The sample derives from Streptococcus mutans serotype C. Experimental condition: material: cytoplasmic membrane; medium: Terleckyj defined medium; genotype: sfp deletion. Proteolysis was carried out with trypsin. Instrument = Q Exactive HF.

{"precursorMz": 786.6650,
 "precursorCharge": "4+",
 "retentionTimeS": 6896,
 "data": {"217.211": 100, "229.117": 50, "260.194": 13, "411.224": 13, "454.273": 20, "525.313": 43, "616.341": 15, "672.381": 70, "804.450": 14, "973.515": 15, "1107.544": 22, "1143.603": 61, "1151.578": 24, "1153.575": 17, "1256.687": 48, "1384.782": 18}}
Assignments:
y2 260.194
y4 454.273
y5 525.313
y6 672.381
y10 1143.603
y11 1256.687
y12 1384.782
b2 229.117
b4-H2O 411.224
b11-H2O 1151.578
b20-NH3²⁺ 1107.544
Proposed peptide: EVVTFVHGQTAYQEAVKITEQLFAGHIK (confidence 0.90)
Formula: C144H223N37O42
Explained intensity: 70%
Backbone bonds with an ion: 8 of 27
Precursor neutral mass: 3142.631 Da
Order taken from the database: E1-V2, V3-V16, T19-L22, G25-H26, I27-K28